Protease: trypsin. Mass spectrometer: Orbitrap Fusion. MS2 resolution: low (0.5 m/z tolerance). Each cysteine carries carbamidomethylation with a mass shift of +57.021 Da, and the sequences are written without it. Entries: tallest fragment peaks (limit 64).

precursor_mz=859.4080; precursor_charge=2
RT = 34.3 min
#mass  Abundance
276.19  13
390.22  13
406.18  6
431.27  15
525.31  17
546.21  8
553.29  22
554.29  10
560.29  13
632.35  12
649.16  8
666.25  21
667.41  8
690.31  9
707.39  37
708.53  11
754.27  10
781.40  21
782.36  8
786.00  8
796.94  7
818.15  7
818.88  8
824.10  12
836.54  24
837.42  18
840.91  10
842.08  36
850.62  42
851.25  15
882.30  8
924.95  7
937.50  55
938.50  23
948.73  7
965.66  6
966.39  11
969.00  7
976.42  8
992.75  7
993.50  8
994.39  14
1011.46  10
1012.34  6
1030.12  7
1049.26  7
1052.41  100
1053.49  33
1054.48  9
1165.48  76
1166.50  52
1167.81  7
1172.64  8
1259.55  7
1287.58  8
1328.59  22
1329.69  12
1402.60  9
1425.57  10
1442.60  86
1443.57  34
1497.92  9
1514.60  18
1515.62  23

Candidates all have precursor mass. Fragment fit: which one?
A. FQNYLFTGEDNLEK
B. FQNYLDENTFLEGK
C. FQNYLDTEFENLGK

Option C.

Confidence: 99%
Identified fragments: 276.19 is b2+; 390.22 is b3+; 431.27 is y4+; 525.31 is a4+; 553.29 is b4+; 554.29 is b4+ 13C; 560.29 is y5+; 649.16 is b5-NH3+; 666.25 is b5+; 667.41 is b5+ 13C; 690.31 is y6-NH3+; 707.39 is y6+; 708.53 is y6+ 13C; 781.40 is b6+; 782.36 is b6+ 13C; 786.00 is y13++; 836.54 is y7+; 850.62 is prec-H2O++; 851.25 is prec-NH3++; 882.30 is b7+; 937.50 is y8+; 938.50 is y8+ 13C; 993.50 is b8-H2O+; 994.39 is b8-NH3+; 1011.46 is b8+; 1012.34 is b8+ 13C; 1052.41 is y9+; 1053.49 is y9+ 13C; 1165.48 is y10+; 1166.50 is y10+ 13C; 1259.55 is a10+; 1287.58 is b10+; 1328.59 is y11+; 1329.69 is y11+ 13C; 1425.57 is y12-NH3+; 1442.60 is y12+; 1443.57 is y12+ 13C; 1514.60 is b12+